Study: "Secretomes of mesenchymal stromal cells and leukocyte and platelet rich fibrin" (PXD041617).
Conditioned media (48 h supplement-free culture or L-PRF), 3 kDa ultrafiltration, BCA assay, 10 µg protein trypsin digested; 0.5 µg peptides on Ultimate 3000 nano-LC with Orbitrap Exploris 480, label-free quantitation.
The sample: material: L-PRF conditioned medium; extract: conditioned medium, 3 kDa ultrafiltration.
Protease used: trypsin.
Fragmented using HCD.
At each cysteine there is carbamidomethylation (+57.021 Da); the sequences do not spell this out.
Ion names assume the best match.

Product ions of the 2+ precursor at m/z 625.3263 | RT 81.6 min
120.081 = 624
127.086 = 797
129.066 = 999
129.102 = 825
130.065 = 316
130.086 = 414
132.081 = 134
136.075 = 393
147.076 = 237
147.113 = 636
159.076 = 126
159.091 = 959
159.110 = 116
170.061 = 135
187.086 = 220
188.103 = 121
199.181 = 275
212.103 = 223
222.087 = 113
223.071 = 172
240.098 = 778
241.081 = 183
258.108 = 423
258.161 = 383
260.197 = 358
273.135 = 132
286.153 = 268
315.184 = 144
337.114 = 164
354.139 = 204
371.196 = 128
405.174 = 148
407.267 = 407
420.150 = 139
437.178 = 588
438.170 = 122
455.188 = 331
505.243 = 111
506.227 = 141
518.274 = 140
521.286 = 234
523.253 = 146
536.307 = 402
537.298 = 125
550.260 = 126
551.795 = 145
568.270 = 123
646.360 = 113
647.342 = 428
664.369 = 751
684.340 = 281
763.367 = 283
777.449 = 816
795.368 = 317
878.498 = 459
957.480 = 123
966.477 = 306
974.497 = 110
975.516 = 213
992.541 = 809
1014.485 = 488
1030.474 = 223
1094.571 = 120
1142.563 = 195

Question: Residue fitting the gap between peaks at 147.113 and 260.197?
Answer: A gap of 113.084 fits leucine or isoleucine (L/I), residue mass 113.084.

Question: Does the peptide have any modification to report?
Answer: No, nothing to report.

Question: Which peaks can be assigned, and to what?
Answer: 120.081 [imm(F)] | 129.102 [y1-H2O] | 130.086 [y1-NH3] | 147.113 [y1] | 240.098 [b2-H2O] | 241.081 [b2-NH3] | 258.108 [b2] | 260.197 [y2] | 354.139 [b3-H2O] | 405.174 [internal-QEF] | 407.267 [y3] | 455.188 [b4-H2O] | 536.307 [y4] | 551.795 [y9-H2O(2+)] | 568.270 [b5-H2O] | 646.360 [y5-H2O] | 647.342 [y5-NH3] | 664.369 [y5] | 777.449 [y6] | 878.498 [y7] | 975.516 [y8-NH3] | 992.541 [y8]

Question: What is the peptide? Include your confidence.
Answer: EQNTLQEFLK [confident, 99%]

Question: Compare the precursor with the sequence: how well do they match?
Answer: The m/z calculates to 625.3248, so the error is +2.4 ppm.

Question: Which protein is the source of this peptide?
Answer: SH3 domain-binding glutamic acid-rich-like protein 3 (SH3BGRL3, Q9H299), residues 82 to 91.

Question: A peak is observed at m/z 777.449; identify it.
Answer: The peak at m/z 777.449 belongs to y6, i.e. the last 6 residues (LQEFLK), charge 1+.